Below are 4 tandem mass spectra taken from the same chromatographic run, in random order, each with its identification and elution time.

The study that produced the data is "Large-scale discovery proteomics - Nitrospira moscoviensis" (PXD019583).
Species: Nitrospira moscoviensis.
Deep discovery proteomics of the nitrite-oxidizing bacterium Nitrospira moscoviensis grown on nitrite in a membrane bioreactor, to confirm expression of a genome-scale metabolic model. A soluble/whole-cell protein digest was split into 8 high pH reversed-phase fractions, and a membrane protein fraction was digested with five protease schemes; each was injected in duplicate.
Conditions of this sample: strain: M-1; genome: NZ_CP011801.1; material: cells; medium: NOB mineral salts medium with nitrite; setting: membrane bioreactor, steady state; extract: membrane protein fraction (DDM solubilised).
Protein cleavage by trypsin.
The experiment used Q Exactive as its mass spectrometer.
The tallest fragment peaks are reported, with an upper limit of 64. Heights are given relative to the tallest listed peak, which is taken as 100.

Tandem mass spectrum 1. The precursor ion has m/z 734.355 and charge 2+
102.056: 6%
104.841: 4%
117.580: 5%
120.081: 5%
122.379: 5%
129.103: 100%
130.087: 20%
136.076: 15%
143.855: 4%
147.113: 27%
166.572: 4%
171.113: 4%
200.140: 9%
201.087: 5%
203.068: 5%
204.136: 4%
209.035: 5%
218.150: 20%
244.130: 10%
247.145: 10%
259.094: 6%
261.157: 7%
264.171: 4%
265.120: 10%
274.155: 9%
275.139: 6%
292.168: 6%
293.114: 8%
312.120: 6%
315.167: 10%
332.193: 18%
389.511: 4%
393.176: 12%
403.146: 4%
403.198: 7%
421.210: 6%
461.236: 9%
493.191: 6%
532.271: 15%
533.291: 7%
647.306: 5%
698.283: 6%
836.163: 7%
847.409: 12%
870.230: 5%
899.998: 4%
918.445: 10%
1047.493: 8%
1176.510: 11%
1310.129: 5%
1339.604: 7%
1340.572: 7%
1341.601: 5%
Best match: KYEEALSDAENAK (99%)
Ion assignments:
* 102.056 = imm(E)
* 129.103 = y_1-H2O
* 130.087 = y_1-NH3
* 136.076 = imm(Y)
* 147.113 = y_1
* 200.140 = y_2-H2O
* 201.087 = int(EA)
* 203.068 = int(SD)
* 218.150 = y_2
* 259.094 = int(EE)
* 264.171 = a_2
* 265.120 = int(YE-CO)
* 274.155 = b_2-H2O
* 275.139 = b_2-NH3
* 292.168 = b_2
* 293.114 = int(YE)
* 315.167 = y_3-NH3
* 332.193 = y_3
* 403.146 = int(SDAE)
* 403.198 = b_3-H2O
* 421.210 = b_3
* 461.236 = y_4
* 493.191 = int(YEEA)
* 532.271 = y_5
* 647.306 = y_6
* 847.409 = y_8
* 918.445 = y_9
* 1047.493 = y_10
* 1339.604 = y_12
RT (min): 14.9

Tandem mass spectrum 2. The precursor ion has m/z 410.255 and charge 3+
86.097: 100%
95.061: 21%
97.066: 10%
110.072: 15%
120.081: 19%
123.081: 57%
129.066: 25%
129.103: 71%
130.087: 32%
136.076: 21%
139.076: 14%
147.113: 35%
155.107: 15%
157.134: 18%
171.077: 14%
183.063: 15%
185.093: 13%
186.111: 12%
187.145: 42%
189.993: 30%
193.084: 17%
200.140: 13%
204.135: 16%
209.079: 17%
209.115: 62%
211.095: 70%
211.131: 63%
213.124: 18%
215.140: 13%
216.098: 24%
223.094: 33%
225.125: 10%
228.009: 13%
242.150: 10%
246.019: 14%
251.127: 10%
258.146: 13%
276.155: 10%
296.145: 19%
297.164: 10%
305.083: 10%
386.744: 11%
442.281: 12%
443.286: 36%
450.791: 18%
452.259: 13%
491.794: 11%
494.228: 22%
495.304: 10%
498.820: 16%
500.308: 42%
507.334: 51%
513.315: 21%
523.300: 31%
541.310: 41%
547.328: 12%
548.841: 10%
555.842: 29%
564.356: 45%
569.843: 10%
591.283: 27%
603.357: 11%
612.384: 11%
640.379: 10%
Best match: TNLARLLRSGK (99%)
Ion assignments:
* 86.097 = imm(L/I)
* 129.103 = y_1-H2O
* 130.087 = y_1-NH3
* 147.113 = y_1
* 204.135 = y_2
* 216.098 = b_2
* 442.281 = y_8-NH3++
* 450.791 = y_8++
* 498.820 = y_9-NH3++
* 507.334 = y_9++
* 513.315 = b_9++
* 555.842 = y_10-NH3++
* 564.356 = y_10++
RT (min): 14.4

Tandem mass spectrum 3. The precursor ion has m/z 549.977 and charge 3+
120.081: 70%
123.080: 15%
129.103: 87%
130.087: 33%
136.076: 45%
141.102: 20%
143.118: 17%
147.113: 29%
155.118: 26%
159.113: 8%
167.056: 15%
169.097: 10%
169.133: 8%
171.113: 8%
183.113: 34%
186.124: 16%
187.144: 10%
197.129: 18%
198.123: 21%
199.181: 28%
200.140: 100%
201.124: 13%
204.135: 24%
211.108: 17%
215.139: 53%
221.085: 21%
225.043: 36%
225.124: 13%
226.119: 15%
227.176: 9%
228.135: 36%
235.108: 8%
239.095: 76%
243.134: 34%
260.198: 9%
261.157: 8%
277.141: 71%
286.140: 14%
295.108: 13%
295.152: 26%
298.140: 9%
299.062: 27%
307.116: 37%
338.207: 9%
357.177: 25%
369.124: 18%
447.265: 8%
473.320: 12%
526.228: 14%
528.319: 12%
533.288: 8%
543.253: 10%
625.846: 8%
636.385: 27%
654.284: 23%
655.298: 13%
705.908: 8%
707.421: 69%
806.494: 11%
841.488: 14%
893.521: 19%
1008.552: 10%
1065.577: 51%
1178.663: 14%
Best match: NLELIGDSVAYLRGK (99%)
Ion assignments:
* 129.103 = y_1-H2O
* 130.087 = y_1-NH3
* 136.076 = imm(Y)
* 147.113 = y_1
* 186.124 = y_2-H2O
* 200.140 = a_2
* 204.135 = y_2
* 211.108 = b_2-NH3
* 228.135 = b_2
* 286.140 = int(IGD)
* 357.177 = b_3
* 447.265 = y_8++
* 473.320 = y_4
* 533.288 = y_10++
* 636.385 = y_5
* 707.421 = y_6
* 806.494 = y_7
* 893.521 = y_8
* 1008.552 = y_9
* 1065.577 = y_10
* 1178.663 = y_11
RT (min): 30.4

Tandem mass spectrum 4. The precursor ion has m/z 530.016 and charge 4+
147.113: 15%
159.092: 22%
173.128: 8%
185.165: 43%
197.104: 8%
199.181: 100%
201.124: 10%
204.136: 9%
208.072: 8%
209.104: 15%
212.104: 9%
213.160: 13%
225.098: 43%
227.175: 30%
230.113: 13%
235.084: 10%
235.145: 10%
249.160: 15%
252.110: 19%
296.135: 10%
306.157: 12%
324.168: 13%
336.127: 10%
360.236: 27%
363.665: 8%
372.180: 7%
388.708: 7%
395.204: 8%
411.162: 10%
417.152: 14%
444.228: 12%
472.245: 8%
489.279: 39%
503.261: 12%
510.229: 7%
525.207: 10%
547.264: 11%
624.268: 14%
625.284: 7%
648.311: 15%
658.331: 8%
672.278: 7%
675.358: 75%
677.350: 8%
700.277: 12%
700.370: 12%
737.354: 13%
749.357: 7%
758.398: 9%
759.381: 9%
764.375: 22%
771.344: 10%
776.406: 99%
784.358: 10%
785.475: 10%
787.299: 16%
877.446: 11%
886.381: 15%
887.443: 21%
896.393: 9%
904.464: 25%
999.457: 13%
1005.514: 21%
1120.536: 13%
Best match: ILVSHADNFDTQTWERGK (99%)
Ion assignments:
* 147.113 = y_1
* 159.092 = imm(W)
* 185.165 = int(LV-CO)
* 197.104 = int(SH-CO)
* 199.181 = a_2
* 204.136 = y_2
* 209.104 = int(HA)
* 212.104 = int(TQ-H2O)
* 213.160 = int(LV)
* 225.098 = int(SH)
* 227.175 = b_2
* 230.113 = int(TQ)
* 296.135 = int(SHA)
* 306.157 = int(VSH-H2O)
* 324.168 = int(VSH)
* 360.236 = y_3
* 388.708 = y_6++
* 395.204 = int(VSHA)
* 411.162 = int(SHAD)
* 489.279 = y_4
* 503.261 = y_8++
* 658.331 = y_5-NH3
* 675.358 = y_5
* 758.398 = y_6-H2O
* 759.381 = y_6-NH3
* 776.406 = y_6
* 784.358 = y_13++
* 887.443 = y_7-NH3
* 904.464 = y_7
* 1005.514 = y_8
* 1120.536 = y_9
RT (min): 20.5